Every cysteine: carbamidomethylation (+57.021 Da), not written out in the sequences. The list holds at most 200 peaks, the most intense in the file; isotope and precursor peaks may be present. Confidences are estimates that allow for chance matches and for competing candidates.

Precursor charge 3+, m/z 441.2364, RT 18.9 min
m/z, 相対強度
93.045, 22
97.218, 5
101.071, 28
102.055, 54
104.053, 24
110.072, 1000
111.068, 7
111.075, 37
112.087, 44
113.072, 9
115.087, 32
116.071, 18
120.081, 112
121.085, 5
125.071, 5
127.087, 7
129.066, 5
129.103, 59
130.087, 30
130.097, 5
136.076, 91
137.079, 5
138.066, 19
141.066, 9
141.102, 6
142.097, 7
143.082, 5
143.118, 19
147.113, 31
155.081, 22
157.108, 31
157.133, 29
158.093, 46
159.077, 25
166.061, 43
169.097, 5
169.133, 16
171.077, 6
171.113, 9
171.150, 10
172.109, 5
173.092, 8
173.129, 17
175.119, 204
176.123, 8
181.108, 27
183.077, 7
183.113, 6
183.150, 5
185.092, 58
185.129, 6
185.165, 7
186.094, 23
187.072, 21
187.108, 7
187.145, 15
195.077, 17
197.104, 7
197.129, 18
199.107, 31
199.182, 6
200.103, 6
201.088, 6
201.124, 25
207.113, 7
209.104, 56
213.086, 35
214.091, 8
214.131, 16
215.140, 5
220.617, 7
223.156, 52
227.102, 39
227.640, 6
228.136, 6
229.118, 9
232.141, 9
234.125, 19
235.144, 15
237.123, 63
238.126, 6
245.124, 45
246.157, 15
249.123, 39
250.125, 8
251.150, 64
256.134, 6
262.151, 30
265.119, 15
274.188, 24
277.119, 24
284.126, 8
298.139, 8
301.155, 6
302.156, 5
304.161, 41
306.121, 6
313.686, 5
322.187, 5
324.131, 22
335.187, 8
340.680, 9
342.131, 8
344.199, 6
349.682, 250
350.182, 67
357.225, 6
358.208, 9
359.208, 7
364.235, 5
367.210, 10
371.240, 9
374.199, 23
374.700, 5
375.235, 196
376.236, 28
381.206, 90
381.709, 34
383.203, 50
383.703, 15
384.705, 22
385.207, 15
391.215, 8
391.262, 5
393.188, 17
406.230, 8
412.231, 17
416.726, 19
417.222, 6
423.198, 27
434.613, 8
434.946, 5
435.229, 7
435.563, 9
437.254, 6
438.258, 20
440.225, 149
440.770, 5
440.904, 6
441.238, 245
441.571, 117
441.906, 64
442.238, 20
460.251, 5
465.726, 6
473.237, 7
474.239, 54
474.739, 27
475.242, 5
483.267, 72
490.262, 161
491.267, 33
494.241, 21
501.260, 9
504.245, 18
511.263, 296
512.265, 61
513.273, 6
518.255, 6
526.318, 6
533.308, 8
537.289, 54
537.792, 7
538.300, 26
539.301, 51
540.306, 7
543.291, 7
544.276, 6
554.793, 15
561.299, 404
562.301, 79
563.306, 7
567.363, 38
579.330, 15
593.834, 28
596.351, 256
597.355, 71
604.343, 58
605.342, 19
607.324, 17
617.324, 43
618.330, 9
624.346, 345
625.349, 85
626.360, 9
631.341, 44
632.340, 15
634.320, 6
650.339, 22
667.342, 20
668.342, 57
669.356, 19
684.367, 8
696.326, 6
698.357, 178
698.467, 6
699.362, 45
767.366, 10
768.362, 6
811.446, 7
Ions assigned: 175.119: y1 +R, 262.151: y2 +S, 375.235: y3 +L, 490.262: y4 +D, 561.299: y5 +A, 698.357: y6 +H, 349.682: y6²⁺, 811.446: y7 +I, 406.230: y7²⁺, 554.793: y10²⁺ +PEA, 214.131: b2 +RG, 220.617: b4²⁺ +PE, 511.263: b5 +A, 256.134: b5²⁺, 624.346: b6 +I, 381.206: b7²⁺ +H, 416.726: b8²⁺ +A, 474.239: b9²⁺ +D, 157.108: y1-H2O, 158.093: y1-NH3, 245.124: y2-NH3, 357.225: y3-H2O, 358.208: y3-NH3, 473.237: y4-NH3, 237.123: y4-NH3²⁺, 543.291: y5-H2O, 544.276: y5-NH3, 340.680: y6-H2O²⁺, 197.104: b2-NH3, 423.198: b4-NH3, 494.241: b5-NH3, 607.324: b6-NH3, 304.161: b6-NH3²⁺, 465.726: b9-NH3²⁺, 483.267: a5, 596.351: a6, 435.229: precursor-H2O³⁺, 435.563: precursor-NH3³⁺, 441.238: precursor³⁺, 127.087: internal GP-CO, 155.081: internal GP, 157.133: internal AI-CO, 159.077: internal AD-CO, 173.092: internal EA-CO, 173.129: internal LS-CO, 181.108: internal HA-CO, 183.077: internal EA-H2O, 183.113: internal LS-H2O, 185.129: internal AI, 187.072: internal AD, 199.107: internal PE-CO, 201.088: internal EA, 201.124: internal LS, 209.104: internal HA, 223.156: internal IH-CO, 227.102: internal PE, 229.118: internal DL, 251.150: internal IH, 284.126: internal GPE, 298.139: internal PEA, 322.187: internal AIH, 324.131: internal HAD, 102.055: imm(E), 110.072: imm(H), 112.087: imm(R-NH3), 111.075: imm(H) M+1, 176.123: y1 M+1, 350.182: y6²⁺ M+1, 376.236: y3 M+1, 381.709: b7²⁺ M+1, 441.571: precursor³⁺ M+1, 441.906: precursor³⁺ M+2, 442.238: precursor³⁺ M+3, 474.739: b9²⁺ M+1, 475.242: b9²⁺ M+2, 491.267: y4 M+1, 512.265: b5 M+1, 513.273: b5 M+2, 562.301: y5 M+1, 563.306: y5 M+2, 597.355: a6 M+1, 625.349: b6 M+1, 699.362: y6 M+1
Peptide: RGPEAIHADLSR (confidence 99%)
Mods: none
Molecular formula: C55H92N20O18
Mass error: -1.9 ppm
Intensity explained: 72%
Backbone bonds with an ion: 9 of 11
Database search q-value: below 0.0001
From protein: Polysaccharide deacetylase domain protein (MXAN_1945, Q1DAZ0)
Neutral mass: 1320.687 Da
Likely also present: DPETYVR (2+), giving 213.086: b2, 274.188: y2, 342.131: b3, 437.254: y3, 538.300: y4, 667.342: y5

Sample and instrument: Derived from Myxococcus xanthus DK 1622. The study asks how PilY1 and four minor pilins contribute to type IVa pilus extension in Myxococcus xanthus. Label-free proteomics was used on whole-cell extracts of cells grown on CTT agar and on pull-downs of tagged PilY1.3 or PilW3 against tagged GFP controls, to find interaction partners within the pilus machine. The peptides come from proteins digested with trypsin. Run on Q Exactive.